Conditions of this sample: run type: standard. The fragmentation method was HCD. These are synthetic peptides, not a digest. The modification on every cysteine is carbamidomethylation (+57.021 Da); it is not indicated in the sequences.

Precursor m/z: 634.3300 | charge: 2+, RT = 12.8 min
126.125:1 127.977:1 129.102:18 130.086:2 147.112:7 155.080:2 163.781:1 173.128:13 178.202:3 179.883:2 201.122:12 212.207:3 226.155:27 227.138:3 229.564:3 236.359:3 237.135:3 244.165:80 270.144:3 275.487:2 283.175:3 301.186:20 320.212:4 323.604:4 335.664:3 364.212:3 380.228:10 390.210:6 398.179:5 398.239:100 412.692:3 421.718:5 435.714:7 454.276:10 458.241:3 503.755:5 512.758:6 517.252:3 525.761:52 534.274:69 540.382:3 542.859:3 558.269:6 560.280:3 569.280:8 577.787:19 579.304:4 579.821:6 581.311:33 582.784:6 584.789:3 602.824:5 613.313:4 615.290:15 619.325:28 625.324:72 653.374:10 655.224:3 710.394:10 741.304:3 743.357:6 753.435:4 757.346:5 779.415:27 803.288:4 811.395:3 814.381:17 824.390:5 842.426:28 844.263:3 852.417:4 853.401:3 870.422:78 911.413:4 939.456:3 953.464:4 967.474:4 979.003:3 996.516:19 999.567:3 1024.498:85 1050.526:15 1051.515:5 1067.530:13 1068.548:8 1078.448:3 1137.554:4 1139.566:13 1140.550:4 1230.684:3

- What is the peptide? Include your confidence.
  {"LSPRAQGCPGPK": "very strong"}

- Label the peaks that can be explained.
  129.10 y1-H2O, 130.09 y1-NH3, 147.11 y1, 155.08 internal PG, 173.13 a2, 201.12 b2, 226.16 y2-H2O, 227.14 y2-NH3, 244.17 y2, 283.18 y3-H2O, 301.19 y3, 380.23 y4-H2O, 398.24 y4, 435.71 b8++, 454.28 b4, 512.76 b10++, 525.76 y10-NH3++, 534.27 y10++, 558.27 y5, 569.28 y11-NH3++, 577.79 y11++, 615.29 y6, 625.32 p-H2O++, 653.37 b6, 710.39 b7, 743.36 y7, 814.38 y8, 842.43 a8, 852.42 b8-H2O, 853.40 b8-NH3, 870.42 b8, 953.46 y9-NH3, 967.47 b9, 1024.50 b10, 1067.53 y10, 1137.55 y11-NH3